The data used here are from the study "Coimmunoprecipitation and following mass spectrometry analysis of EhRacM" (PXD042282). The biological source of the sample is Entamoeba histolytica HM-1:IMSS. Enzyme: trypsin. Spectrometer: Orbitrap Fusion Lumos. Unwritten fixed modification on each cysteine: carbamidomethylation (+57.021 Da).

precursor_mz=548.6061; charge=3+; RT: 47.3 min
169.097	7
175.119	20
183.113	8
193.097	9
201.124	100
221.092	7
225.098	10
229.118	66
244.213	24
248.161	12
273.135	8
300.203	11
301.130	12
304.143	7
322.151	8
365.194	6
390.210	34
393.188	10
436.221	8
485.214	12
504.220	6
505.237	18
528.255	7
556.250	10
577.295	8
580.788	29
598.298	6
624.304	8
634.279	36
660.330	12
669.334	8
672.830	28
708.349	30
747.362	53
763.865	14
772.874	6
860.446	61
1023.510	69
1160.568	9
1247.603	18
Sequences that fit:
1. VEAPSHYIIEDTNR	very high, 99%
Formula: C71H110N20O25
Theoretical neutral mass: 1642.7951 Da
Precursor error: +0.8 ppm
Share of listed intensity explained: 83%
Cleavages seen: 12 of 13
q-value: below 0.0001
Source protein: TNase-like domain-containing protein (EHI_005150, C4M0A8)
Taxon: Entamoeba histolytica
Neutral mass: 1642.796 Da
Order not fixed by the main ion series: T12-N13
Annotated peaks: 175.12 -> y1, 390.21 -> y3, 505.24 -> y4, 634.28 -> y5, 747.36 -> y6, 860.45 -> y7, 1023.51 -> y8, 1160.57 -> y9, 580.79 -> y9(2+), 1247.60 -> y10, 624.30 -> y10(2+), 672.83 -> y11(2+), 708.35 -> y12(2+), 772.87 -> y13(2+), 229.12 -> b2, 763.87 -> y13-H2O(2+), 201.12 -> a2, 169.10 -> int(AP), 225.10 -> int(SH), 273.14 -> int(HY-CO), 301.13 -> int(HY), 304.14 -> int(PSH-H2O), 322.15 -> int(PSH), 393.19 -> int(APSH), 485.21 -> int(PSHY), 598.30 -> int(PSHYI)